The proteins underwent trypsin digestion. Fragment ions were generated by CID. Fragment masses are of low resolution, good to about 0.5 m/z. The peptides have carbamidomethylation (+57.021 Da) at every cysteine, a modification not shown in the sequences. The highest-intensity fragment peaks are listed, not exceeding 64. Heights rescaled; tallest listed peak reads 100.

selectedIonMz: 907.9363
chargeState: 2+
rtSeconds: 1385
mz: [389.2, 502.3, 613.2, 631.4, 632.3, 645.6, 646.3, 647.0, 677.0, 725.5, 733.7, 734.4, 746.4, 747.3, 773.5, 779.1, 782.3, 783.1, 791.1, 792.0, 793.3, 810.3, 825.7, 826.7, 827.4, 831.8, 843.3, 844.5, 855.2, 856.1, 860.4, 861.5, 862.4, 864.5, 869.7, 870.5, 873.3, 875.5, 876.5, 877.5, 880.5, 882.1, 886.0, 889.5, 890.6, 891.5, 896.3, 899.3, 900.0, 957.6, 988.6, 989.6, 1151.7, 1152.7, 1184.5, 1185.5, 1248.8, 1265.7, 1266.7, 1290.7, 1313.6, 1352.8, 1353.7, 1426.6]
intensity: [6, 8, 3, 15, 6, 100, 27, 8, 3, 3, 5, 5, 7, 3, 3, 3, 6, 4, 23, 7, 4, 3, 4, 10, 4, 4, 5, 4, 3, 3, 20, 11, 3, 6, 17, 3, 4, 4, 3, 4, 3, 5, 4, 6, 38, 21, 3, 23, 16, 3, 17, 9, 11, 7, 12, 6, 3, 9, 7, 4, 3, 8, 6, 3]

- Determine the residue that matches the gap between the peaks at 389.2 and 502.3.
  Taking the difference yields 113.1, in agreement with leucine or isoleucine (L/I), residue mass 113.1.

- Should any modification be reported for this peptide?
  No modification to report.

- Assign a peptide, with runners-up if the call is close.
  YANNSNYKNDEIITR
How sure: 99%
Close rivals: n/a

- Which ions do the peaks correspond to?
  389.2: y3
502.3: y4
631.4: y5
632.3: y5 M+1
646.3: b6-18
677.0: y11(2+)
746.4: y6
747.3: y6 M+1
791.1: y13(2+)
810.3: b7-17
826.7: y14(2+)
827.4: b7
860.4: y7
861.5: y7 M+1
899.3: prec-18(2+)
988.6: y8
989.6: y8 M+1
1151.7: y9
1152.7: y9 M+1
1184.5: b10
1185.5: b10 M+1
1265.7: y10
1266.7: y10 M+1
1313.6: b11
1352.8: y11
1353.7: y11 M+1
1426.6: b12

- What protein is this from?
  Uncharacterized protein (CHLRE_09g392692v5, A8J073), residues 34 to 48.

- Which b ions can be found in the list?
  b7, b10, b11 and b12.